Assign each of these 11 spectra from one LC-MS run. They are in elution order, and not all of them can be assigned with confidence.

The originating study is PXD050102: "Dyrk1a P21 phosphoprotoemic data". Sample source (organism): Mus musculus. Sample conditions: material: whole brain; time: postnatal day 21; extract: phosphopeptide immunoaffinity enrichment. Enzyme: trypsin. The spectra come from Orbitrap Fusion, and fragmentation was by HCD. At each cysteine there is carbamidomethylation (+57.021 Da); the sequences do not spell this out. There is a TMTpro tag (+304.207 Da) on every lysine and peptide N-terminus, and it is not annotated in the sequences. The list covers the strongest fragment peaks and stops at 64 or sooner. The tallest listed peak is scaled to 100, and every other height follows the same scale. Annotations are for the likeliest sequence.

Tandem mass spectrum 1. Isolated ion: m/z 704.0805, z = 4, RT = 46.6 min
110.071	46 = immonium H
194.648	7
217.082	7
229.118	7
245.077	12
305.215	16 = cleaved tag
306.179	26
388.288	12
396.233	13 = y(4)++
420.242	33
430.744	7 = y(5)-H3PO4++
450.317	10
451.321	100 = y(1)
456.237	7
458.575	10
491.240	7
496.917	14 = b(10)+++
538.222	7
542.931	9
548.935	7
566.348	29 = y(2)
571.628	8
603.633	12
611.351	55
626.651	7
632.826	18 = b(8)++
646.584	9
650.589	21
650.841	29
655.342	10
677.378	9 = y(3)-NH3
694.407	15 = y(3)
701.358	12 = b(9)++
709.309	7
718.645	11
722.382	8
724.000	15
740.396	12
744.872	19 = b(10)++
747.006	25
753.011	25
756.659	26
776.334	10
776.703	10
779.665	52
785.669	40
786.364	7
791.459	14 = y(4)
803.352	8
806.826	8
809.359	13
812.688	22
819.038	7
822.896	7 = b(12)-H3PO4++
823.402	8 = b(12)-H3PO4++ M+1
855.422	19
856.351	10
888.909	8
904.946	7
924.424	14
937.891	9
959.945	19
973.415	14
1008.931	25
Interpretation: SPRPQSFCHSSS(+79.97)IS(+79.97)PQDK 55% or SPRPQSFCHSS(+79.97)SIS(+79.97)PQDK 40%
The fragments leave the site open.
Protein: Arf-GAP with SH3 domain, ANK repeat and PH domain-containing protein 1 (Asap1, Q9QWY8)
Protein positions: 748-765
Species: Mus musculus

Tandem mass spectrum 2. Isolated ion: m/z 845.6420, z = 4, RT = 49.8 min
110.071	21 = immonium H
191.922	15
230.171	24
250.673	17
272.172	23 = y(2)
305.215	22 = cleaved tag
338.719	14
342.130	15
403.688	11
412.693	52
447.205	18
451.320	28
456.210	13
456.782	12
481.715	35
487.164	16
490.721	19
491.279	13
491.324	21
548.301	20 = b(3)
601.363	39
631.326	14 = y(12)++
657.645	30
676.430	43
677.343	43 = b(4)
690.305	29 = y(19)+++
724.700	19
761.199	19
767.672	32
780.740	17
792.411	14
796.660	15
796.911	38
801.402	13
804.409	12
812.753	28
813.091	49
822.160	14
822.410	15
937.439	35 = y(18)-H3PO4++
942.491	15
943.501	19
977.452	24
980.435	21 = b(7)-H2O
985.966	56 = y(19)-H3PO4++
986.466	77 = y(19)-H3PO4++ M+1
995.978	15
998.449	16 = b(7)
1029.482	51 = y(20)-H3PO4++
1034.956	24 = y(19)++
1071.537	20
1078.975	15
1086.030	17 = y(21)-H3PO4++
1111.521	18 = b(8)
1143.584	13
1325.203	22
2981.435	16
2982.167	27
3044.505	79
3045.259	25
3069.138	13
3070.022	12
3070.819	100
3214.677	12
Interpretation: AGDEM(+15.99)SSLLSPPSACQS(+79.97)PAHRPGSEASPR 65% or AGDEM(+15.99)SSLLSPPS(+79.97)ACQSPAHRPGSEASPR 20%
The fragments leave the site open.
Protein: Lateral signaling target protein 2 homolog (Zfyve28, Q6ZPK7)
Protein positions: 352-380
Species: Mus musculus

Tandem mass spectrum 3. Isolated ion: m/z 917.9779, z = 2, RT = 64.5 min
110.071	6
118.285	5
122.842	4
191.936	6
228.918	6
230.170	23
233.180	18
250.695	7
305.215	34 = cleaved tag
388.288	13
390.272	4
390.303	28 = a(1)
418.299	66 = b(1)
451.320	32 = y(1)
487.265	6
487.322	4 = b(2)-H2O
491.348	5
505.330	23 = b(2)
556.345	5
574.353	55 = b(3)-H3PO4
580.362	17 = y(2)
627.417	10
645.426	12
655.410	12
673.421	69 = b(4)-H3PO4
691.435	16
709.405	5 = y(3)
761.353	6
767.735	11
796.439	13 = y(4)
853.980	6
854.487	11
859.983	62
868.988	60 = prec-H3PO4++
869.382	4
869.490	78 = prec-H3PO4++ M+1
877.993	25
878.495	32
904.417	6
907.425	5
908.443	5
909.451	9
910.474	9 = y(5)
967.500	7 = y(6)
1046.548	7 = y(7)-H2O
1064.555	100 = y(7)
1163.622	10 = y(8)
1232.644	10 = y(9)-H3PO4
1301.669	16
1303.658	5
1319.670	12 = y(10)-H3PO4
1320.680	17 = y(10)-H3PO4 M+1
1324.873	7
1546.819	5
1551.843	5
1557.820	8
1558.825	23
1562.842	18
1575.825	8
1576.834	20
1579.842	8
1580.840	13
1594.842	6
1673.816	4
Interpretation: ISS(+79.97)VPGNSEEK 99%
Matched intensity: 57%
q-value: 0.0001
Protein: G protein-activated inward rectifier potassium channel 1 (Kcnj3, P63250)
Protein positions: 440-450
Species: Mus musculus

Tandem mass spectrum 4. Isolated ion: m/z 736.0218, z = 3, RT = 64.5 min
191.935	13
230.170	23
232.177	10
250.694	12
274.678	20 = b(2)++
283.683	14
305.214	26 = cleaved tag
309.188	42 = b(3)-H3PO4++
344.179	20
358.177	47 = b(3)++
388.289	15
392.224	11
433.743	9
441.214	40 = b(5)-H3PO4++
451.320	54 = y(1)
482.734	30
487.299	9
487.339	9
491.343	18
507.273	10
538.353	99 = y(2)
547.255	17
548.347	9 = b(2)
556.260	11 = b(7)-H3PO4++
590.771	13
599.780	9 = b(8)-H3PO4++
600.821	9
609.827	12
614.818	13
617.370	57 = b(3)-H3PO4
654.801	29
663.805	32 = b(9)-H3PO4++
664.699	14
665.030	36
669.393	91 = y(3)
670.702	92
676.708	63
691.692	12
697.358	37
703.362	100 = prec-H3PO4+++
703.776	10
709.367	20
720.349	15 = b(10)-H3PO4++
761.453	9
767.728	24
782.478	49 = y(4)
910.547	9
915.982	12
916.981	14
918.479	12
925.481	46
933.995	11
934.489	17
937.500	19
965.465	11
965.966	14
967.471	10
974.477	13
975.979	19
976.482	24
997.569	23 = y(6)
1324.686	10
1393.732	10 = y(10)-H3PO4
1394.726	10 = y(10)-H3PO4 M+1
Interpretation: SRS(+79.97)PS(+79.97)TESQLMSK 98%
Matched intensity: 47%
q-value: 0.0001
Protein: Beta-adducin (Add2, Q9QYB8)
Protein positions: 528-540
Species: Mus musculus

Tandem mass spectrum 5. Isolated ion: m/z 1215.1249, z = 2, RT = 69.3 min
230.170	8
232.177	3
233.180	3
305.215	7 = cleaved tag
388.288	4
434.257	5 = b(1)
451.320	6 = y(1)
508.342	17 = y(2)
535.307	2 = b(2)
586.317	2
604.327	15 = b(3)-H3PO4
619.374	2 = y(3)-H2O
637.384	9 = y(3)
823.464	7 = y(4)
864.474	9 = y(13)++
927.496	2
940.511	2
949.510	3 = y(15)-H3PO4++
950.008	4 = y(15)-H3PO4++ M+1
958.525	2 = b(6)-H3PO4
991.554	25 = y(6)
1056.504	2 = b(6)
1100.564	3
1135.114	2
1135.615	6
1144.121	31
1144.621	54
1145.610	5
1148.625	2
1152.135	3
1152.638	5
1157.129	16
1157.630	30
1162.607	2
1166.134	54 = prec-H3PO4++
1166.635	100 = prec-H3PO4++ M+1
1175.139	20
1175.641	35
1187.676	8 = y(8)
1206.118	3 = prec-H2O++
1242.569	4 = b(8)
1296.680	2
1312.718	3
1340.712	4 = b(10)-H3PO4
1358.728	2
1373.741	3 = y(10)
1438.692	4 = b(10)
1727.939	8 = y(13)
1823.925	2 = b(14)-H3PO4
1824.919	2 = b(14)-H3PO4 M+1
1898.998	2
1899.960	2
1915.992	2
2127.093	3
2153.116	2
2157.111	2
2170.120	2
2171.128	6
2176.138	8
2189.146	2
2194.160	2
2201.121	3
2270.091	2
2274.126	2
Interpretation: ETS(+79.97)PTRGEPVPAWEGK 99%
Matched intensity: 52%
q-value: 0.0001
Protein: Microtubule-associated protein 1A (Map1a, Q9QYR6)
Protein positions: 1632-1647
Species: Mus musculus

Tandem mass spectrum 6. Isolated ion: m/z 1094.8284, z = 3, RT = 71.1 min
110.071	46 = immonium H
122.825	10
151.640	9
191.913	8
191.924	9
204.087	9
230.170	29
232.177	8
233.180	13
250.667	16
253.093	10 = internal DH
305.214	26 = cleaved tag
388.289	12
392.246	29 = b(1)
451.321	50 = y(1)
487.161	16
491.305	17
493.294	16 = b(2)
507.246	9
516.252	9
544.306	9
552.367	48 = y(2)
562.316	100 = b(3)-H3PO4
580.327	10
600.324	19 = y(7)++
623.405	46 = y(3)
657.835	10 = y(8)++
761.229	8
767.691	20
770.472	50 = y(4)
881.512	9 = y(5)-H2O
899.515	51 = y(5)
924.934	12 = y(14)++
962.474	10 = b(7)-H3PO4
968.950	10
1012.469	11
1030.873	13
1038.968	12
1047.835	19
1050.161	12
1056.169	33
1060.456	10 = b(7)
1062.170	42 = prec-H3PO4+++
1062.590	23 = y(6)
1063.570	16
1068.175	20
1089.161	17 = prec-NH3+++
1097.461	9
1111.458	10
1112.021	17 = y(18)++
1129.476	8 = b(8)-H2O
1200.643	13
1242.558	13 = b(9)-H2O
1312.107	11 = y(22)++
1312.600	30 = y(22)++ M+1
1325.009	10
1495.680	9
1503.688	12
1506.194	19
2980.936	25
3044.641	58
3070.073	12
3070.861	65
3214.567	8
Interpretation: STS(+79.97)PTSDSISSSSSSADDHYEFATK 60% or STSPT(+79.97)SDSISSSSSSADDHYEFATK 25% or STSPTS(+79.97)DSISSSSSSADDHYEFATK 15%
The fragments leave the site open.
Protein: Forkhead box protein N3 (Foxn3, Q499D0)
Protein positions: 317-341
Species: Mus musculus

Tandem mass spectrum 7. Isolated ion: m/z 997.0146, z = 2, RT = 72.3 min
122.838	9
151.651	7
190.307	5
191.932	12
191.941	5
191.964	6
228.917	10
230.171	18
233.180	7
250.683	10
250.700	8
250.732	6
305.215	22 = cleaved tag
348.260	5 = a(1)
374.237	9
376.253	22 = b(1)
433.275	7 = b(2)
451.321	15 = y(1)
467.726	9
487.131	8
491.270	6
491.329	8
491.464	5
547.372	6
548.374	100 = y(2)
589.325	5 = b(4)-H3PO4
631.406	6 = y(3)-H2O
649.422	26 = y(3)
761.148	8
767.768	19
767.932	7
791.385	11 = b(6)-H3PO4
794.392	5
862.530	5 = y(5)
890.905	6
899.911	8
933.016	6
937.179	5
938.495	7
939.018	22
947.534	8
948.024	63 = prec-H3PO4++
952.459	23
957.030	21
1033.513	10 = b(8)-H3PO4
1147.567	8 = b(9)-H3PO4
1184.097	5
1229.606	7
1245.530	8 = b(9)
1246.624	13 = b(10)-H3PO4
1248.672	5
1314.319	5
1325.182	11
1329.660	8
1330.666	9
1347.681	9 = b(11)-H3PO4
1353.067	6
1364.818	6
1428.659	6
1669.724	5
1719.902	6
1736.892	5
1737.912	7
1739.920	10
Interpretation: AGSS(+79.97)SDLENVTPK 40% or AGSSS(+79.97)DLENVTPK 35% or AGS(+79.97)SSDLENVTPK 20%
The fragments leave the site open.
Protein: Synaptotagmin-4 (Syt4, P40749)
Protein positions: 112-124
Species: Mus musculus

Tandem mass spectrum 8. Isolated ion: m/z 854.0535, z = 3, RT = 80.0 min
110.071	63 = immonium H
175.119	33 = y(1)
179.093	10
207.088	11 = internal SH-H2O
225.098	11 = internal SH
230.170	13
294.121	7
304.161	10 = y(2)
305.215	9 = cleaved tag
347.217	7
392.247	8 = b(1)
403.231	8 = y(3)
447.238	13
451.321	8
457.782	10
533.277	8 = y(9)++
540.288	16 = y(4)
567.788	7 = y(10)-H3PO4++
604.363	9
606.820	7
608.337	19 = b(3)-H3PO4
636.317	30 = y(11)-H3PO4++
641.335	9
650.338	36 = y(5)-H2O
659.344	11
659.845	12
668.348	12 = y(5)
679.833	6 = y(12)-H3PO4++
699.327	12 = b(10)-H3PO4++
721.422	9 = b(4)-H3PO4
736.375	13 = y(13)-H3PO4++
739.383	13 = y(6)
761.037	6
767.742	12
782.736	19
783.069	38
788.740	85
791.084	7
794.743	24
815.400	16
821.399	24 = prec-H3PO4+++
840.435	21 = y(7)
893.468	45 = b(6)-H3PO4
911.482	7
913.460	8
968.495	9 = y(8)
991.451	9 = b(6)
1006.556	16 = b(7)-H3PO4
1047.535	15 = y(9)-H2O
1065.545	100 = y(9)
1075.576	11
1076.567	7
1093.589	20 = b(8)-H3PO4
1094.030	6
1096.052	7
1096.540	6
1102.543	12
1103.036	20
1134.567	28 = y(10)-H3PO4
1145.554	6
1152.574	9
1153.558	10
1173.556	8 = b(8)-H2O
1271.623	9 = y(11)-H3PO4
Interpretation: SFS(+79.97)LGDLSHS(+79.97)PQTAQHVER 90% or S(+79.97)FSLGDLSHS(+79.97)PQTAQHVER 10%
The fragments leave the site open.
Matched intensity: 60%
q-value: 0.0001
Protein: Coiled-coil domain-containing protein 177 (Ccdc177, Q3UHB8)
Protein positions: 301-319
Species: Mus musculus

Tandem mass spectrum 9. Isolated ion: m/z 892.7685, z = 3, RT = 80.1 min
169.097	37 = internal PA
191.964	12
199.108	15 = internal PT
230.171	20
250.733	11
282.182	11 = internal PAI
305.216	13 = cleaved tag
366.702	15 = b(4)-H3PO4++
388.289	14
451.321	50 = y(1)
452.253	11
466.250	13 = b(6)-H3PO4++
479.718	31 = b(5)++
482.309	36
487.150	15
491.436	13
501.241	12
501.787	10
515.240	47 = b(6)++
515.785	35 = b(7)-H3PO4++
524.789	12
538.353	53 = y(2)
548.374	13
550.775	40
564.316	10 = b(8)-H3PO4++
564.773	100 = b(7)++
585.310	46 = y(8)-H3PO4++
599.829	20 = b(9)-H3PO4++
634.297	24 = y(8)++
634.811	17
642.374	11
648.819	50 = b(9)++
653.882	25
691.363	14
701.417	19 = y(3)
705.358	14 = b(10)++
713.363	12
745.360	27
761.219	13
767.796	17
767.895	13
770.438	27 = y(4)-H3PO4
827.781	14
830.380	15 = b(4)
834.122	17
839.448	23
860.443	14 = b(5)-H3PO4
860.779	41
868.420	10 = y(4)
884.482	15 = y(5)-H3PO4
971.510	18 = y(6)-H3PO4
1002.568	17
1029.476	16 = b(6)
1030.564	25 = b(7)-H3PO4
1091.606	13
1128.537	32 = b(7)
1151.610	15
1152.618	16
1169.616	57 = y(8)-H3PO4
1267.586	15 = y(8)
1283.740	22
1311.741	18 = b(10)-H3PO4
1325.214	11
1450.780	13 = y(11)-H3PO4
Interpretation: RS(+79.97)SDQAVPAIPTSNS(+79.97)YSK 55% or RSS(+79.97)DQAVPAIPTSNS(+79.97)YSK 40%
The fragments leave the site open.
Protein: Serine/threonine-protein kinase MARK2 (Mark2, Q05512)
Protein positions: 407-424
Species: Mus musculus

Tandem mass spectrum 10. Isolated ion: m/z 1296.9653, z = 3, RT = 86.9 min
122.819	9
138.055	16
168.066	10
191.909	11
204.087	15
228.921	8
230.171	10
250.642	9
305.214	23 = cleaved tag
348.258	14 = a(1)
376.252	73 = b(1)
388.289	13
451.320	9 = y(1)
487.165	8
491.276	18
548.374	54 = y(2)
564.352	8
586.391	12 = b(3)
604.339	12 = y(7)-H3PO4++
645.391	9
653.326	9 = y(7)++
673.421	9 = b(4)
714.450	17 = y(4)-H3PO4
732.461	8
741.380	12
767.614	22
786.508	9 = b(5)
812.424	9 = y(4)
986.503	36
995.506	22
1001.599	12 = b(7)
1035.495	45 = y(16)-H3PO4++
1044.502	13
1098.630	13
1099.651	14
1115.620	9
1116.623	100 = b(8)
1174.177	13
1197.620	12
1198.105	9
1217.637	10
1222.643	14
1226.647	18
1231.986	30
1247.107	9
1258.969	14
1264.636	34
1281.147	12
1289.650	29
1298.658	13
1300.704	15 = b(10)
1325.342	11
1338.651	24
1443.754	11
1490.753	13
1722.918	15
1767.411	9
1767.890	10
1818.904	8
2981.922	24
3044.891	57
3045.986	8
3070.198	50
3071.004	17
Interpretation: APISLSQDPSPPLNGSTTSCGPDRRT(+79.97)PS(+79.97)PK 75% or APISLSQDPS(+79.97)PPLNGSTTSCGPDRRTPS(+79.97)PK 5%
The fragments leave the site open.

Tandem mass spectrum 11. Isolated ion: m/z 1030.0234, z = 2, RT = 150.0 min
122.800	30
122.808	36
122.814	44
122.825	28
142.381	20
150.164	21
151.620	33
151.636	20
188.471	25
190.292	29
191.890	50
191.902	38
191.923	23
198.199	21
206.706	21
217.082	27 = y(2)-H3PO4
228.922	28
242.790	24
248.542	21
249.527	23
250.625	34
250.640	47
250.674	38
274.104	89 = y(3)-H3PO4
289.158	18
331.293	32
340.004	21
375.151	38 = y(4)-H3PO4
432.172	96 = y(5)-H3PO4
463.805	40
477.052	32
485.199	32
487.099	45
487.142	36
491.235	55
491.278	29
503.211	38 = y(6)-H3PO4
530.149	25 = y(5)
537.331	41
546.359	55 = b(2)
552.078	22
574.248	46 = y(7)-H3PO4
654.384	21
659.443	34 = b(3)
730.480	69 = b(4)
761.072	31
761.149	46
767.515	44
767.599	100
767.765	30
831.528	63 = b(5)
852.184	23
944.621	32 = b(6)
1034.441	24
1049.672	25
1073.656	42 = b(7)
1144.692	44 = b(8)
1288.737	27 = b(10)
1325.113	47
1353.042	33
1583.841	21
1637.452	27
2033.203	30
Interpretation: LQLATLEAGSVAAGTGS(+79.97)E 98%
Matched intensity: 32%
Protein: Transmembrane protein 238 (Tmem238, A9JSM3)
Protein positions: 159-176
Species: Mus musculus